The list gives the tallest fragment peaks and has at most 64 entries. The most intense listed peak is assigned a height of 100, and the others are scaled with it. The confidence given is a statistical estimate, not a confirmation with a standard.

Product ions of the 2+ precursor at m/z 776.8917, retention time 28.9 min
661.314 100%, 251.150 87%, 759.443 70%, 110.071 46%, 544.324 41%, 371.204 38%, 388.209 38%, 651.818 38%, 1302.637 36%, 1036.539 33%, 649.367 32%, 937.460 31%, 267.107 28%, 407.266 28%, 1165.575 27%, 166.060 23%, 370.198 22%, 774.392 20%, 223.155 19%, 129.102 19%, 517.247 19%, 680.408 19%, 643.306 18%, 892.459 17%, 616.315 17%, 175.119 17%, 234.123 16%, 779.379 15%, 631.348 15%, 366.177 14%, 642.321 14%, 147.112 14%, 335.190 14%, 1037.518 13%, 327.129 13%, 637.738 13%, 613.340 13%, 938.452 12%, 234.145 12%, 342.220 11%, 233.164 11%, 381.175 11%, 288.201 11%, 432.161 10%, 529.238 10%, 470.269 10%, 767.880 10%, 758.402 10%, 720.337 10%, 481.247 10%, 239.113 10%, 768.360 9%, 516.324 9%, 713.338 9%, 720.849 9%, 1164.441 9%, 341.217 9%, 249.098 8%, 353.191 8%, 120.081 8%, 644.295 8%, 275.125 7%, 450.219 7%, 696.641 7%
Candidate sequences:
1) LHHEVYLPNDTSK (99%)
Modified residues: none
Chemical formula: C69H105N19O22
Theoretical neutral mass: 1551.7682 Da
Explained intensity: 59%
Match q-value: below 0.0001
Protein match: Unconventional myosin-VIIb (Myo7b, Q99MZ6)
Position in protein: 1796-1808
Residues the ladder does not order: P8-N9
Peak labels:
* 147.112 = y(1) +K
* 234.145 = y(2) +S
* 335.190 = y(3) +T
* 450.219 = y(4) +D
* 661.314 = y(6) +PN
* 774.392 = y(7) +L
* 937.460 = y(8) +Y
* 1036.539 = y(9) +V
* 1165.575 = y(10) +E
* 1302.637 = y(11) +H
* 651.818 = y(11)++
* 720.337 = y(12)++ +H
* 251.150 = b(2) +LH
* 388.209 = b(3) +H
* 517.247 = b(4) +E
* 616.315 = b(5) +V
* 779.379 = b(6) +Y
* 892.459 = b(7) +L
* 129.102 = y(1)-H2O
* 643.306 = y(6)-H2O
* 644.295 = y(6)-NH3
* 370.198 = b(3)-H2O
* 223.155 = a(2)
* 767.880 = precursor-H2O++
* 239.113 = internal HE-CO
* 249.098 = internal HE-H2O
* 267.107 = internal HE
* 275.125 = internal HH
* 327.129 = internal PND
* 366.177 = internal HEV
* 529.238 = internal HEVY
* 110.071 = imm H

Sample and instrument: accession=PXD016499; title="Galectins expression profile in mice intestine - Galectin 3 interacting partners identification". The origin of the sample is Mus musculus. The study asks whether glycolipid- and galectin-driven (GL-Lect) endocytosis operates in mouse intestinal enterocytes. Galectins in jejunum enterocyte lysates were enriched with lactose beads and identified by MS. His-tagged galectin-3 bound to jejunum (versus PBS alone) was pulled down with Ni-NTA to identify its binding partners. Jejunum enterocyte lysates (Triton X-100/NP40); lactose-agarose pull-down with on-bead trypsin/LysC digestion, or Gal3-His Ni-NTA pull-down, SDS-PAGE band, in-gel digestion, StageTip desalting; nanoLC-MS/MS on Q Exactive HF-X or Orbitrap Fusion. Experimental condition: strain: C57BL/6; material: jejunum enterocytes. Enzyme used for proteolysis: trypsin. These are HCD spectra.